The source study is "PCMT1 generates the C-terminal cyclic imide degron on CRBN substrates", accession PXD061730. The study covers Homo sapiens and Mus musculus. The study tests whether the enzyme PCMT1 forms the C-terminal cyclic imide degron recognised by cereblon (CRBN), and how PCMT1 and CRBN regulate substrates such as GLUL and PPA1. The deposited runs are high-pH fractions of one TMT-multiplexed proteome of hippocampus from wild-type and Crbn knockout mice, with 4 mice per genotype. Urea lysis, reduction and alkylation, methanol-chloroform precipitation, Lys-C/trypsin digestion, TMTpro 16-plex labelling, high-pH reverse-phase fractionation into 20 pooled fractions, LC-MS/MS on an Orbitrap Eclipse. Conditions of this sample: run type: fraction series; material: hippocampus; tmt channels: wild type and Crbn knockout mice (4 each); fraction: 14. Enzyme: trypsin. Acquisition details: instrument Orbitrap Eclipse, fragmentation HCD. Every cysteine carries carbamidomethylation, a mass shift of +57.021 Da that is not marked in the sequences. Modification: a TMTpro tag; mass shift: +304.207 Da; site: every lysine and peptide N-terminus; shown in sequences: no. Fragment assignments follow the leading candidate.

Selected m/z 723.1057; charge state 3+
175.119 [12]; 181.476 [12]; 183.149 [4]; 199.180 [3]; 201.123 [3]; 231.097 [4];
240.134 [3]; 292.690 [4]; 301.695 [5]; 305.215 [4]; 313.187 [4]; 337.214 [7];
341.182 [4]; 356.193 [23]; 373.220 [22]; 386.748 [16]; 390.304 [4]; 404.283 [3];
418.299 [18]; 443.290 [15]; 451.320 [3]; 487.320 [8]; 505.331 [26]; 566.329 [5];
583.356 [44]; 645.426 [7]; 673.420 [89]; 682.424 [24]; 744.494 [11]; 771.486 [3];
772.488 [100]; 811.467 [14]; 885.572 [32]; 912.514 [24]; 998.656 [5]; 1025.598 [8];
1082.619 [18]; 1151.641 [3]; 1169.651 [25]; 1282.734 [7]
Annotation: {"175.119": "y1+ +R", "373.220": "y3+ +PT", "583.356": "y5+ +PI", "682.424": "y6+ +V", "811.467": "y7+ +E", "912.514": "y8+ +T", "1025.598": "y9+ +L", "1082.619": "y10+ +G", "1169.651": "y11+ +S", "1282.734": "y12+ +L", "418.299": "b1+ +L", "505.331": "b2+ +S", "673.420": "b4+ +PA", "772.488": "b5+ +V", "885.572": "b6+ +L", "998.656": "b7+ +L", "356.193": "y3-NH3+", "566.329": "y5-NH3+", "1151.641": "y11-H2O+", "487.320": "b2-H2O+", "390.304": "a1+", "645.426": "a4+", "744.494": "a5+", "201.123": "internal-LS", "231.097": "internal-TE", "305.215": "cleaved tag"}
First choice: LSPAVLLSGLTEVPIPTR, high, 99%
Bond coverage: 14 of 17; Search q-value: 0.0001; Observed mass: 2166.295 Da; Residues whose order the peaks leave open: P3-A4, P14-I15, P16-T17